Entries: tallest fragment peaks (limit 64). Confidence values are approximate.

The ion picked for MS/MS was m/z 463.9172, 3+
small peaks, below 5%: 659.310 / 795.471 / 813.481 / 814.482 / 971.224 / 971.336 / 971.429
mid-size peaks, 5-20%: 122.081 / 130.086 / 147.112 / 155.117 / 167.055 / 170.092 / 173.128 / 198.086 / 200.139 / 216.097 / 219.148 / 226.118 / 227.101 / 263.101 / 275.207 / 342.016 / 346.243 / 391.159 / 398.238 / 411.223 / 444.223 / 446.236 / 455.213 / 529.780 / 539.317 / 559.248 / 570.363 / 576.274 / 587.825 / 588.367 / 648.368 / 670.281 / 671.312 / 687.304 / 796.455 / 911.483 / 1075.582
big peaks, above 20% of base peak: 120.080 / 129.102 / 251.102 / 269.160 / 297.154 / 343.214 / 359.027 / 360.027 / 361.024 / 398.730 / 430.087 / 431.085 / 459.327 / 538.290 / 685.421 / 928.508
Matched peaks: 147.112 y1 +K; 275.207 y2 +K; 346.243 y3 +A; 459.327 y4 +L; 588.367 y5 +E; 685.421 y6 +P; 343.214 y6 2+; 813.481 y7 +Q; 928.508 y8 +D; 1075.582 y9 +F; 538.290 y9 2+; 587.825 y10 2+ +V; 216.097 b3 +GGT; 129.102 y1-H2O; 130.086 y1-NH3; 570.363 y5-H2O; 795.471 y7-H2O; 796.455 y7-NH3; 398.238 y7-H2O 2+; 398.730 y7-NH3 2+; 911.483 y8-NH3; 529.780 y9-NH3 2+; 198.086 b3-H2O; 297.154 b4-H2O; 444.223 b5-H2O; 559.248 b6-H2O; 687.304 b7-H2O; 200.139 AK internal; 226.118 QP internal; 227.101 PE internal; 263.101 FD internal; 391.159 FDQ internal; 411.223 PELA internal; 539.317 PELAK internal; 120.080 immonium F
Plausible peptides: {"GGTVFDQPELAKK": "99%"}
Mods: none
Bond coverage: 10 of 12
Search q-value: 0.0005
Precursor neutral mass: 1388.730 Da
Residues whose order the peaks leave open: G1-T3

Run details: The sample analysed here came from Spironucleus salmonicida. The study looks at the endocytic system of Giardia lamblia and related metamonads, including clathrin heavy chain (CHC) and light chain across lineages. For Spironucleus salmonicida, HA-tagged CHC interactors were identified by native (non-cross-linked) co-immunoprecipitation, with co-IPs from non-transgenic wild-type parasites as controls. Sample conditions: extract: native anti-HA co-immunoprecipitation eluate. Cleaved with trypsin. The mass spectrometer used for acquisition was Orbitrap Fusion Lumos.